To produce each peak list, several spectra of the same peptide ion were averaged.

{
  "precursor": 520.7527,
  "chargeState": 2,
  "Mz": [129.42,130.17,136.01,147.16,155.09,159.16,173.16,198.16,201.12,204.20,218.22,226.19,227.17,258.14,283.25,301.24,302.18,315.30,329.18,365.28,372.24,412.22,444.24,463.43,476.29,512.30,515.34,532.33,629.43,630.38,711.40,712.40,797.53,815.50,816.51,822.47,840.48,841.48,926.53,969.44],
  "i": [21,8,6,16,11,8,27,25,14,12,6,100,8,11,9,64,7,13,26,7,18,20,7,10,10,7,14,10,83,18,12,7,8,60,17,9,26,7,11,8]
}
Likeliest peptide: PQWPC[Carbamidomethyl]APGK - 99%
Mods: carbamidomethylation on C5
Intensity explained: 66%
Labelled peaks:
- y1, 147.16
- immonium W, 159.16
- a2, 198.16
- y2, 204.20
- b2, 226.19
- y3-H2O, 283.25
- y3, 301.24
- y6++, 315.30
- y4, 372.24
- b3, 412.22
- y5-NH3, 515.34
- y5, 532.33
- y6, 629.43
- y6 iso1, 630.38
- y7, 815.50
- y7 iso1, 816.51
- y8-NH3, 926.53

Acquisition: In terms of species, the sample is from Zea mays. How were the ions fragmented? By HCD. Fragments were measured at unit resolution, so match them within 0.5 m/z.